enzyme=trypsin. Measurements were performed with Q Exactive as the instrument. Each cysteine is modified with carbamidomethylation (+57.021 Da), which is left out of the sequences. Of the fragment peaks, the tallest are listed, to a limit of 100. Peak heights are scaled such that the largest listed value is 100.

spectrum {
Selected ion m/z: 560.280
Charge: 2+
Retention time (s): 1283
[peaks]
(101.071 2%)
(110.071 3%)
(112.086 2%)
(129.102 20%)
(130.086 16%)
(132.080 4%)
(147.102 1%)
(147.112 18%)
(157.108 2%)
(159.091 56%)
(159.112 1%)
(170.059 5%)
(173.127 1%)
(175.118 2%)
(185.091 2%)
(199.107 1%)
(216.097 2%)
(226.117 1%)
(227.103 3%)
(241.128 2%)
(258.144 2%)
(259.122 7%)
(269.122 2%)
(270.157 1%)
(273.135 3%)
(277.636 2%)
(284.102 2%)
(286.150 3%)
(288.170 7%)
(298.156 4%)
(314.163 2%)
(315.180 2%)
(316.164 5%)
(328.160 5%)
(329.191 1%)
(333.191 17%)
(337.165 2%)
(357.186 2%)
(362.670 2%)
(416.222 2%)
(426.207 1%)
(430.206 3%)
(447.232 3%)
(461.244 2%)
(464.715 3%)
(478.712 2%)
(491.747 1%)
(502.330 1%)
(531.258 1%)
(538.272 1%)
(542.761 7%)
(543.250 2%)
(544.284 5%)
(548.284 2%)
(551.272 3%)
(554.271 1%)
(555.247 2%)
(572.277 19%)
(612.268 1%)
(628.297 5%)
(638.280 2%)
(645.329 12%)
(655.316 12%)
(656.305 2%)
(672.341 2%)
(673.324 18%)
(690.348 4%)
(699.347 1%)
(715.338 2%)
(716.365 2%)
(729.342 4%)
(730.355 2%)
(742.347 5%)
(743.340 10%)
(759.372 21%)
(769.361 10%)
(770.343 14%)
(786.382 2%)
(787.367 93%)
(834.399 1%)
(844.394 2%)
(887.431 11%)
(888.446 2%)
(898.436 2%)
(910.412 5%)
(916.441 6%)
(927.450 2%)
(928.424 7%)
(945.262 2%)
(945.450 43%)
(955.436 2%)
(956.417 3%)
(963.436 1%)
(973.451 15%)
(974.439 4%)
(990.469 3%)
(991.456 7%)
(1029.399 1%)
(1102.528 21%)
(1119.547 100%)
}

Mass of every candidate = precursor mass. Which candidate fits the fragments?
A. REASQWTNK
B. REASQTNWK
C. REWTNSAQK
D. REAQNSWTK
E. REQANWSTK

It's B: REASQTNWK.

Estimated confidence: confident, 99%
Assignments: Imm-Q (101.071), Imm-R-NH3 (112.086), y1-H2O (129.102), y1-NH3 (130.086), y1 (147.112), Imm-W (159.091), internal SQ (216.097), b2-NH3 (269.122), b5-H2O^2 (277.636), b2 (286.150), y2-H2O (315.180), y2-NH3 (316.164), b6-H2O^2 (328.160), a3 (329.191), y2 (333.191), b6^2 (337.165), b3 (357.186), b4-H2O (426.207), y3-NH3 (430.206), y3 (447.232), b8-NH3^2 (478.712), y4-NH3 (531.258), a5 (544.284), y4 (548.284), parent-H2O^2 (551.272), b5-H2O (554.271), b5-NH3 (555.247), b5 (572.277), a6 (645.329), b6-H2O (655.316), b6-NH3 (656.305), b6 (673.324), a7 (759.372), b7-H2O (769.361), b7-NH3 (770.343), b7 (787.367), y7 (834.399), a8 (945.450), b8-H2O (955.436), b8-NH3 (956.417), b8 (973.451), parent (1119.547)